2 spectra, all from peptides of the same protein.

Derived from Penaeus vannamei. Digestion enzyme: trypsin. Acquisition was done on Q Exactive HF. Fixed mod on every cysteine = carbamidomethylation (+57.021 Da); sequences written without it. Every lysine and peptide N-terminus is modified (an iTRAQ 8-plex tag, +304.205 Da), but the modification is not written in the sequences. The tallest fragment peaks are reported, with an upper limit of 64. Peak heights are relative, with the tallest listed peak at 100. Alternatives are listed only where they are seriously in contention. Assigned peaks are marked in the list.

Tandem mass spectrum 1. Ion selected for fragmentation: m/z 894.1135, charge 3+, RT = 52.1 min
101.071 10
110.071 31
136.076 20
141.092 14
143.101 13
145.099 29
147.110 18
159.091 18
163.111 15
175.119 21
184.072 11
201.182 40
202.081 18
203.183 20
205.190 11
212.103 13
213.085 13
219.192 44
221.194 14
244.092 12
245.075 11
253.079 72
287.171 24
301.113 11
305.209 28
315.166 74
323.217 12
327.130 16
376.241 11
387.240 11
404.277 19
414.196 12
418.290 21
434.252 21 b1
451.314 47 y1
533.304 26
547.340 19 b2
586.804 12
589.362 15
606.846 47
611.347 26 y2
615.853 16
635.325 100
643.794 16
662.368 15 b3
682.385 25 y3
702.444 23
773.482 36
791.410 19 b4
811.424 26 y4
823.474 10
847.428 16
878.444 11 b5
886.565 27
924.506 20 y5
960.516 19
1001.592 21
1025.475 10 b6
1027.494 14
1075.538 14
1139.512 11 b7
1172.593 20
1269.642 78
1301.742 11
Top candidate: EIDESM[Oxidation]NFDEIILEACK [0.99]

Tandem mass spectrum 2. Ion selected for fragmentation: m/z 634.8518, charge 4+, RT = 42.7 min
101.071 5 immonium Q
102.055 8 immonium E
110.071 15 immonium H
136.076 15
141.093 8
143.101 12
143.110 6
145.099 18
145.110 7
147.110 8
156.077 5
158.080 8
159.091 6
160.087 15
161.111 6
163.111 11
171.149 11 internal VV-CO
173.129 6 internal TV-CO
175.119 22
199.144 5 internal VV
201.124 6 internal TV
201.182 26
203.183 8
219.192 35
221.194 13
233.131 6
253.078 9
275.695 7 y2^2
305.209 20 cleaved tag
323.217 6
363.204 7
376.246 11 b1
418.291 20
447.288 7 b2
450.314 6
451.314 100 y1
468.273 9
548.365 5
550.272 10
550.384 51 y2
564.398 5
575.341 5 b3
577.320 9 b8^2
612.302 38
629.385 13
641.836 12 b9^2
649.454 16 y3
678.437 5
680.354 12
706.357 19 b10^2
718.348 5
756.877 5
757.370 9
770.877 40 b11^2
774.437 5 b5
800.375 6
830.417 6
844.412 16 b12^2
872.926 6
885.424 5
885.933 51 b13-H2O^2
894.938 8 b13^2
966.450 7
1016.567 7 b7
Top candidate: AAQQAIEHEEEFTVVVK [0.99]

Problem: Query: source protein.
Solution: I/LWEQ domain-containing protein (C7M84_017129, A0A423SL96).

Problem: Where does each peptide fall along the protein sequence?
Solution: EIDESMNFDEIILEACK (228-244), AAQQAIEHEEEFTVVVK (367-383).

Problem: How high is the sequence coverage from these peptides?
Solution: The sequence coverage is 34 of 595 residues, equal to 6%.